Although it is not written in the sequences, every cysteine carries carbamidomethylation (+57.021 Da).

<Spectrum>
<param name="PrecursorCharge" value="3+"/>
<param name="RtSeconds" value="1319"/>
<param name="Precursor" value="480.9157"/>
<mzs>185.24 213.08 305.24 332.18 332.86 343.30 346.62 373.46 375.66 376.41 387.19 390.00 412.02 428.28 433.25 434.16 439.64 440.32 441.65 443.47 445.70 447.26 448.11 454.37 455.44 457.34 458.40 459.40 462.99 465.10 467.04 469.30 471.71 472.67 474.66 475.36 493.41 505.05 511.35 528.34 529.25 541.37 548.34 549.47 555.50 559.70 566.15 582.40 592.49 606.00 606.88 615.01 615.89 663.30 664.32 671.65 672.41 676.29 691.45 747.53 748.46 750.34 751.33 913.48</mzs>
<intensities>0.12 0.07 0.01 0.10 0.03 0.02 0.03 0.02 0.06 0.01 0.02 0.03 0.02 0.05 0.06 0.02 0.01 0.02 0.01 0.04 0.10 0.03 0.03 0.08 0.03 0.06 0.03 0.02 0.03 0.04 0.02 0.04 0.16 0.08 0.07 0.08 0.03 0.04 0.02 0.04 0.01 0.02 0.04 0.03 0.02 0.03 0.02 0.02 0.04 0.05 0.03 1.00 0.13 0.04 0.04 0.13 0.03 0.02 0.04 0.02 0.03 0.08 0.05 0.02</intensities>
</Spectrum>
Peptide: VILHEVSDDGAGTK
ID confidence: 99%
Modifications: none
Molecular formula: C61H101N17O23
Calculated monoisotopic mass: 1439.7256 Da
Mass error: -0.2 ppm
Bonds covered: 7 of 13
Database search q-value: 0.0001
Protein's organism: Eubacterium limosum
Stretches of unproven order: L3-E5, G10-K14
Annotation: 433.25 y5+; 548.34 y6+; 663.30 y7+; 332.18 y7++; 750.34 y8+; 375.66 y8++; 615.01 y12++; 671.65 y13++; 213.08 b2+; 592.49 b5+; 691.45 b6+; 447.26 b8++; 185.24 a2+; 475.36 p-H2O+++; 434.16 y5+ 13C; 751.33 y8+ 13C

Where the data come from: organism=Eubacterium limosum. Sample details: strain: ATCC 8486; genome: CP019962.1; material: cells; treatment: gamma-butyrobetaine as growth substrate; dose: 50 mM; medium: defined anaerobic low salt medium. Digestion of the proteins employed trypsin. The experiment used Orbitrap Fusion as its mass spectrometer. MS2 resolution: low (0.5 m/z tolerance).